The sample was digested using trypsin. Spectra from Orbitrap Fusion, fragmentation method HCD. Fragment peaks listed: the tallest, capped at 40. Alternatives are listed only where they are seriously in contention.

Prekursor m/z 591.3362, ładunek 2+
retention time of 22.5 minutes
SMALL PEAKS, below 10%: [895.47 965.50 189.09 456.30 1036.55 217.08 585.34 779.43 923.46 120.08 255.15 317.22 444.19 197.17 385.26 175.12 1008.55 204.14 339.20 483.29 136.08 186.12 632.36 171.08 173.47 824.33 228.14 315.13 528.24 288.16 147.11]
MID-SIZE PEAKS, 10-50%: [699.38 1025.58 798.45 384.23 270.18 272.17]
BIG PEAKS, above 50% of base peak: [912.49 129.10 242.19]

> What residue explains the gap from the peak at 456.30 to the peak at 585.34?
It works out to 129.04, which fits glutamate (E) (residue mass 129.04).

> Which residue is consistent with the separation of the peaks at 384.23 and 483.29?
A residue mass of 99.07, that of valine (V), matches the observed gap of 99.06.

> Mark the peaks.
129.10,a1
175.12,y1
228.14,int LN
242.19,a2
255.15,y2-NH3
270.18,b2
272.17,y2
315.13,int NEA
384.23,b3
385.26,y3
456.30,y4
483.29,b4
585.34,y5
699.38,y6
798.45,y7
895.47,y8-NH3
912.49,y8
1008.55,y9-NH3
1025.58,y9

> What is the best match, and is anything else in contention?
[Carbamidomethyl]-VLNVNEALPR
P(correct): 85%
Other contenders: none of these (15%)

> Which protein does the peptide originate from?
RNA binding protein (rdb1, Q1PYP7, Kuenenia stuttgartiensis), residues 71 to 80.

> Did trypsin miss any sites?
Zero.

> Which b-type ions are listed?
b2, b3 and b4.

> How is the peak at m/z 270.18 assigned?
Identity of m/z 270.18: b2 - the first 2 residues (VL), charge 1+.